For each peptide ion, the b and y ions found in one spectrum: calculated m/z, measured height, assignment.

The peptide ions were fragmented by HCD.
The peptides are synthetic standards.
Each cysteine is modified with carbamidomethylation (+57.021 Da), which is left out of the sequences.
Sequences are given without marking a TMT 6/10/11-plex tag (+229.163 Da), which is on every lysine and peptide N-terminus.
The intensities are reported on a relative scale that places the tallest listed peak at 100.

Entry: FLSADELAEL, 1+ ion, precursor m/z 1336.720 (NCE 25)
377.239 -> 14.0 "b1"; 490.323 -> 25.0 "b2"; 577.355 -> 19.0 "b3"; 648.392 -> 19.0 "b4"; 763.419 -> 72.0 "b5"; 892.461 -> 55.0 "b6"; 1005.545 -> 100.0 "b7"; 1076.583 -> 89.0 "b8"; 1205.625 -> 99.0 "b9"

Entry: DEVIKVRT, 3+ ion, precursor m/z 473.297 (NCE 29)
120.066 -> 5.9 "y1"; 276.167 -> 4.4 "y2"; 345.197 -> 32.3 "b1"; 366.750 -> 2.9 "y4(2+)"; 375.235 -> 2.9 "y3"; 423.292 -> 5.9 "y5(2+)"; 472.826 -> 51.5 "y6(2+)"; 474.240 -> 30.9 "b2"; 522.329 -> 100.0 "b5(2+)"; 537.348 -> 50.0 "y7(2+)";
571.863 -> 38.2 "b6(2+)"; 573.308 -> 22.1 "b3"

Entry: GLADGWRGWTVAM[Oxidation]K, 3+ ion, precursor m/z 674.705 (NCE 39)
287.192 -> 14.9 "b1"; 297.678 -> 2.1 "y3(2+)"; 376.276 -> 38.3 "y1"; 400.276 -> 19.2 "b2"; 471.313 -> 12.8 "b3"; 493.274 -> 23.4 "b7(2+)"; 521.785 -> 5.3 "b8(2+)"; 523.311 -> 5.3 "y2"; 586.340 -> 100.0 "b4"; 594.348 -> 9.6 "y3";
614.825 -> 2.1 "b9(2+)"; 643.361 -> 21.3 "b5"; 665.349 -> 11.7 "b10(2+)"; 693.417 -> 4.3 "y4"; 714.883 -> 6.4 "b11(2+)"; 718.887 -> 10.6 "y10(2+)"; 750.401 -> 11.7 "b12(2+)"; 794.464 -> 2.1 "y5"; 823.919 -> 2.1 "b13(2+)"; 829.441 -> 9.6 "b6"

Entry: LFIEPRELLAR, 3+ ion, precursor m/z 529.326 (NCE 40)
175.119 -> 30.0 "y1"; 246.156 -> 5.0 "y2"; 343.254 -> 26.0 "b1"; 359.240 -> 5.0 "y3"; 379.238 -> 3.0 "y6(2+)"; 427.764 -> 100.0 "y7(2+)"; 472.324 -> 11.0 "y4"; 490.323 -> 49.0 "b2"; 493.305 -> 3.0 "b6(2+)"; 548.827 -> 2.0 "y9(2+)";
557.827 -> 6.0 "b7(2+)"; 601.367 -> 17.0 "y5"; 603.407 -> 25.0 "b3"; 614.369 -> 7.0 "b8(2+)"; 622.362 -> 6.0 "y10(2+)"; 670.911 -> 5.0 "b9(2+)"; 706.429 -> 3.0 "b10(2+)"; 732.449 -> 28.0 "b4"; 854.521 -> 2.0 "y7"; 1227.730 -> 3.0 "b8"